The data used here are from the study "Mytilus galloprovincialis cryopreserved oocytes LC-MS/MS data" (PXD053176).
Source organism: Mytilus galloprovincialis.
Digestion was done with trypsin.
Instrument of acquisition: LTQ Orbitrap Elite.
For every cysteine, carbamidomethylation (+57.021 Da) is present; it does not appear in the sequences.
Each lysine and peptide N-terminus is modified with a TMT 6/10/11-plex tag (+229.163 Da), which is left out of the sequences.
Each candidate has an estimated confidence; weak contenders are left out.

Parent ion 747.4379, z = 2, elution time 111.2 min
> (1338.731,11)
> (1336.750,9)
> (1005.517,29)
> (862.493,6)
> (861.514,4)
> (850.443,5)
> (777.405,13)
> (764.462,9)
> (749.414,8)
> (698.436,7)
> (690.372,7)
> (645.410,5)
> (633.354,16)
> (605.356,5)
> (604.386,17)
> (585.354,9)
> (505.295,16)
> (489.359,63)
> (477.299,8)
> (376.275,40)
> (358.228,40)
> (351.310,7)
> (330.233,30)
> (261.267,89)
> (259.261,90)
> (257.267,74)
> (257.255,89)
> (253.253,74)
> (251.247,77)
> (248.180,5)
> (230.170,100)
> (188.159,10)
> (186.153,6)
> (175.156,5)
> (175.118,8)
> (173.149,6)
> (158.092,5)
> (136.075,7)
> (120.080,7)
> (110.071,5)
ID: QFQGSLN[Deamidated]IK 99%
PTMs: deamidation on N7 | Chemical formula: C62[13C]8H114N14[15N]2O19 | Error: -2.9 ppm | Share of listed intensity explained: 39% | Bond coverage: 8 of 8 | Precursor neutral mass: 1492.861 Da | Residues the ladder does not order: none
Ion assignments:
230.170	cleaved tag
489.359	y2
358.228	b1
376.275	y1
330.233	a1
1005.517	b7
604.386	y3
633.354	b3
505.295	b2
777.405	b5
477.299	a2
749.414	a5
120.080	imm. F
690.372	b4
605.356	a3
861.514	y6